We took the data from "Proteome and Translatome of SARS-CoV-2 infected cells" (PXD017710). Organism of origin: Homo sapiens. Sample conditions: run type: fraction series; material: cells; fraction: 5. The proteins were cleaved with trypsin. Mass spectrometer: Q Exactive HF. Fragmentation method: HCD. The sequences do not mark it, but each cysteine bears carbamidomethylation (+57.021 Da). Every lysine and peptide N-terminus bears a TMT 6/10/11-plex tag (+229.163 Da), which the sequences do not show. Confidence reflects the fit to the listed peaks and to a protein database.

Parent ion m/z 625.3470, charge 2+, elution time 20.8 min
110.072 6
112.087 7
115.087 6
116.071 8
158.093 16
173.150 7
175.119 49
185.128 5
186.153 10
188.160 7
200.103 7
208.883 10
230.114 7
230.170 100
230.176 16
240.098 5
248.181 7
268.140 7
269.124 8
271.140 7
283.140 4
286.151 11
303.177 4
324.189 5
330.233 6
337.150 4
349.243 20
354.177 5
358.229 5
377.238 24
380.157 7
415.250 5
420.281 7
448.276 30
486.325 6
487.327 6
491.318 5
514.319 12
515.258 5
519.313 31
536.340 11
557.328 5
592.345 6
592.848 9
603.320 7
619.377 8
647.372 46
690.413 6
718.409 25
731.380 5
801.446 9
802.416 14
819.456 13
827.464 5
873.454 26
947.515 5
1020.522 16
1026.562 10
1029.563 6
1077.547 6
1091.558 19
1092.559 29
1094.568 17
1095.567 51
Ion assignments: y1 +R 175.119, y2 +Q 303.177, y5 +ATQ 603.320, y6 +Q 731.380, y7 +A 802.416, y8 +A 873.454, b1 +F 377.238, b2 +A 448.276, b3 +A 519.313, b4 +Q 647.372, b5 +A 718.409, b6 +T 819.456, b7 +Q 947.515, y1-17 158.093, y2-17 286.151, y4-17 515.258, b6-18 801.446, a1 349.243, a2 420.281, a3 491.318, a4 619.377, a5 690.413, internal-AQ 200.103, internal-TQ 230.114, internal-AAQ 271.140, immonium R-17 112.087, intact tag 230.170
Peptide candidates:
1. FAAQATQQR (99%)
Modified residues: only the fixed ones
Molecular formula: C51[13C]4H89N16[15N]O16
Monoisotopic mass: 1248.6778 Da
Precursor error: +1.3 ppm
Share of listed intensity explained: 58%
Bonds covered: 8 of 8
Protein: Copine-2 (CPNE2, Q96FN4)
Order not shown by the fragments: none